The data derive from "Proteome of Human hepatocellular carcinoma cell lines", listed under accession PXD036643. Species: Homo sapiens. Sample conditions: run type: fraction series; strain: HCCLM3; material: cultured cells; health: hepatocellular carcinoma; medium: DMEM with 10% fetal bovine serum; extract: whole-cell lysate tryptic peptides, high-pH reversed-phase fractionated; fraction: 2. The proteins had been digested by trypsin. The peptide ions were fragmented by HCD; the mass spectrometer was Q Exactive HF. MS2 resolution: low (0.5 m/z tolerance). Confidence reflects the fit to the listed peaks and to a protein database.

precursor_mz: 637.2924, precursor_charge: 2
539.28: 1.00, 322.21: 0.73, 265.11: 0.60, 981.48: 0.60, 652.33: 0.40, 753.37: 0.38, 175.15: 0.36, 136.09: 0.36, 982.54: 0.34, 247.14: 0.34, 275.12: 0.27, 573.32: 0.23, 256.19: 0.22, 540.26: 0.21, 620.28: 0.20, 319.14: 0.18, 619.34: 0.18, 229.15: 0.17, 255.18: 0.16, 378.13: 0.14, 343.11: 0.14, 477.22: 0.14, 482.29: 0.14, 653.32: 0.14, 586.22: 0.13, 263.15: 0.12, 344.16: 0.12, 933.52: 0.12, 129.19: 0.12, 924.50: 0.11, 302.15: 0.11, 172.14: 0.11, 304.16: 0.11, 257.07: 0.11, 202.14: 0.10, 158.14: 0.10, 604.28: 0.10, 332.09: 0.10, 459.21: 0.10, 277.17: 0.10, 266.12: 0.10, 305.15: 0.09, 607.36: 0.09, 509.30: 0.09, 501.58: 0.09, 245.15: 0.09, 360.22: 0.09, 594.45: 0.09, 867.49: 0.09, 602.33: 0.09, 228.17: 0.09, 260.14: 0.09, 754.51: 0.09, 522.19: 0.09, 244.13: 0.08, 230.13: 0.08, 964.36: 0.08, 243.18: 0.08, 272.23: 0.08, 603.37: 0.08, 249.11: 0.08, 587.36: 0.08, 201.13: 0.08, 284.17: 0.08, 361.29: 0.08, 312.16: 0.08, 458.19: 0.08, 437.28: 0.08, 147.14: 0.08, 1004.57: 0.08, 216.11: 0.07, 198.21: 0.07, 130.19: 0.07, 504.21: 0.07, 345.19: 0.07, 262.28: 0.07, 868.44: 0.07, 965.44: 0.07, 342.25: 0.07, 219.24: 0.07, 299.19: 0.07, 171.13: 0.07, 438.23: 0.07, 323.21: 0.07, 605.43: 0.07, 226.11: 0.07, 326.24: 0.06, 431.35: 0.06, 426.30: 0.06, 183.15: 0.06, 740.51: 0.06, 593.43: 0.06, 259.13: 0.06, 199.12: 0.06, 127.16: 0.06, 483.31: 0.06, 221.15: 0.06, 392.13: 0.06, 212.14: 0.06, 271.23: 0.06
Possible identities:
  EYGGNTLGYGSR: almost certain
Molecular formula: C54H80N16O20 | Mass error: -2.5 ppm | Matched intensity: 49% | Bonds covered: 10 of 11 | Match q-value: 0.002 | Residues whose order the peaks leave open: E1-Y2
Annotated peaks: 136.09 (imm(Y)), 158.14 (y1-17), 175.15 (y1), 244.13 (y2-18), 245.15 (y2-17), 262.28 (y2), 265.11 (a2), 275.12 (b2-18), 302.15 (y3-17), 319.14 (y3), 322.21 (a3), 332.09 (b3-18), 482.29 (y4), 483.31 (y4 iso1), 504.21 (b5-17), 522.19 (y5-17), 539.28 (y5), 540.26 (y5 iso1), 604.28 (b6-18), 652.33 (y6), 653.32 (y6 iso1), 753.37 (y7), 754.51 (y7 iso1), 867.49 (y8), 924.50 (y9), 981.48 (y10), 982.54 (y10 iso1)